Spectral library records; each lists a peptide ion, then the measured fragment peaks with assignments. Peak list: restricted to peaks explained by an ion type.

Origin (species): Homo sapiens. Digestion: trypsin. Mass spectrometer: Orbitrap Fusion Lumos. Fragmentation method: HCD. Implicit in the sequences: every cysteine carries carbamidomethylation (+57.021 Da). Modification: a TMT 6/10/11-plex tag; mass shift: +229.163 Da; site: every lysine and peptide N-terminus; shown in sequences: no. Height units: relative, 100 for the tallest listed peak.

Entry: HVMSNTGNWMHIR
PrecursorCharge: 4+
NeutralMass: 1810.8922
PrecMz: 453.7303
mzs: [110.071, 158.093, 159.092, 175.119, 184.118, 202.082, 213.135, 223.156, 230.171, 233.653, 251.151, 269.107, 288.204, 333.685, 339.236, 342.690, 363.182, 367.231, 408.237, 425.264, 438.304, 441.231, 466.299, 556.304, 597.339, 684.372, 742.382, 798.415, 856.427, 913.447, 1014.493]
intensities: [12, 4, 38, 28, 7, 6, 5, 5, 44, 4, 5, 6, 16, 4, 17, 4, 4, 100, 7, 42, 7, 5, 52, 32, 10, 4, 16, 4, 7, 14, 7]
assignment: ["imm. H", "y1-NH3", "imm. W", "y1", "b1^2", "int SN", "y3^2", "int HI-CO", "whole tag", "b2^2", "int HI", "int MH", "y2", "b4-H2O^2", "a1", "b4^2", "y5-NH3^2", "b1", "y3-NH3", "y3", "a2", "b6-H2O^2", "b2", "y4", "b3", "b4", "y5", "b5", "y6", "y7", "y8"]
Chance of being right: 0.99